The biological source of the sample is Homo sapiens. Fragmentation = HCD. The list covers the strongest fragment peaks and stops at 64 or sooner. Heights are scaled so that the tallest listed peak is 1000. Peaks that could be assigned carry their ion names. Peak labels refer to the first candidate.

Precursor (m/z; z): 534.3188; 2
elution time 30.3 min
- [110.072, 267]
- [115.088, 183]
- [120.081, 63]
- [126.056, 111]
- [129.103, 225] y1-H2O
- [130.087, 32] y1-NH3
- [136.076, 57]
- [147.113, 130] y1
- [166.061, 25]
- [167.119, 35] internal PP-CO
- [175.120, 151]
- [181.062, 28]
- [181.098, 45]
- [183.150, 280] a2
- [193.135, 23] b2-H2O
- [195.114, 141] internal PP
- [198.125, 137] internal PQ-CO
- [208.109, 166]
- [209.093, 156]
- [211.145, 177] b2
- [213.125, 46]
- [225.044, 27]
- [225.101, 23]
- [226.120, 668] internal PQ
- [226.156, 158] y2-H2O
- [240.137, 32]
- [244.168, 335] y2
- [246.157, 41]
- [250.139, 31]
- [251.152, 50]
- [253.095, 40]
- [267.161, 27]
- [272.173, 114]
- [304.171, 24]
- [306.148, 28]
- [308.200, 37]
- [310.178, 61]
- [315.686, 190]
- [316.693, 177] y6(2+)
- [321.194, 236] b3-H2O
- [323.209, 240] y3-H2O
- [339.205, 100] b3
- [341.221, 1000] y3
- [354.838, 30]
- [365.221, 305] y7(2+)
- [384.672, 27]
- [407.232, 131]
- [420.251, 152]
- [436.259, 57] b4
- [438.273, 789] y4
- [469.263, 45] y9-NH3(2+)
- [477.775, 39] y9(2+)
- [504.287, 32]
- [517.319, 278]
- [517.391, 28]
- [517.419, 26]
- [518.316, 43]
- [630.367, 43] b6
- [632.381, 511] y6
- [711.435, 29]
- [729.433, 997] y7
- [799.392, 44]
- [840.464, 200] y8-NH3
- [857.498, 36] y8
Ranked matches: {"LPQPPPPPPK": 0.99}
PTMs: none; Formula: C52H82N12O12; Theoretical neutral mass: 1066.6175 Da; Backbone bonds with an ion: 8 of 9; From protein: Zinc finger and BTB domain-containing protein 39 (ZBTB39, O15060); Location: 199-208; Precursor neutral mass: 1066.623 Da; Order taken from the database: none